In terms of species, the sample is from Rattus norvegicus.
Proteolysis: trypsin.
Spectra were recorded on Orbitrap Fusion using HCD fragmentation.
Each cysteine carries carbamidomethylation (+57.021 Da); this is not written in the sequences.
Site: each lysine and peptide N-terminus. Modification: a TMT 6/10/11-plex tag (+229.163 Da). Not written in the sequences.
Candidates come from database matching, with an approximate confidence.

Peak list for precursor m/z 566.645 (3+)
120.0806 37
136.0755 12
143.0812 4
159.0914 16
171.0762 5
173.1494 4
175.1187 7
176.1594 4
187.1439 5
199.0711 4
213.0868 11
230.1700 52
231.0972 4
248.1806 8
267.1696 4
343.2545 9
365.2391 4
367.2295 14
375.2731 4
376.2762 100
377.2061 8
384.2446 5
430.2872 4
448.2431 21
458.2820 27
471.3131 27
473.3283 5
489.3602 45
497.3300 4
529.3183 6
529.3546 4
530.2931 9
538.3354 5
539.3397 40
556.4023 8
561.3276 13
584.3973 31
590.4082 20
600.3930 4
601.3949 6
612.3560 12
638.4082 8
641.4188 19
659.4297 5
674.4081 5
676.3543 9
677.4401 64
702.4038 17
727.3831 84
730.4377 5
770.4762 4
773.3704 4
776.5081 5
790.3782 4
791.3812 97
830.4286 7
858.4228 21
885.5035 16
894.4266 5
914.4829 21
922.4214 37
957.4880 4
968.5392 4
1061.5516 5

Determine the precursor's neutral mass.
The m/z less the proton mass (1.00728), all multiplied by 3, is 1696.913 Da.

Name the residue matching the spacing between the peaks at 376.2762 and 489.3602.
It works out to 113.0840, which fits leucine or isoleucine (L/I) (residue mass 113.0841).

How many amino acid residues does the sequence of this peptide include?
11 residues long.

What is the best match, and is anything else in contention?
M[+15.9949]ALDDMVSTLK [99%]

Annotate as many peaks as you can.
230.1700 cleaved tag, 376.2762 y1, 377.2061 b1, 384.2446 b2-64, 448.2431 b2, 489.3602 y2, 497.3300 b3-64, 561.3276 b3, 590.4082 y3, 612.3560 b4-64, 659.4297 y4-18, 676.3543 b4, 677.4401 y4, 727.3831 b5-64, 773.3704 b5-18, 776.5081 y5, 791.3812 b5, 858.4228 b6-64, 894.4266 a6, 922.4214 b6, 957.4880 b7-64

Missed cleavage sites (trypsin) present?
No missed cleavages.

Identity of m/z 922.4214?
The peak at m/z 922.4214 is b6: the first 6 residues (MALDDM), charge 1+.

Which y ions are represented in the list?
y1, y2, y3, y4 and y5.

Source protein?
T-complex protein 1 subunit gamma (Cct3, Q6P502), residues 128 to 138.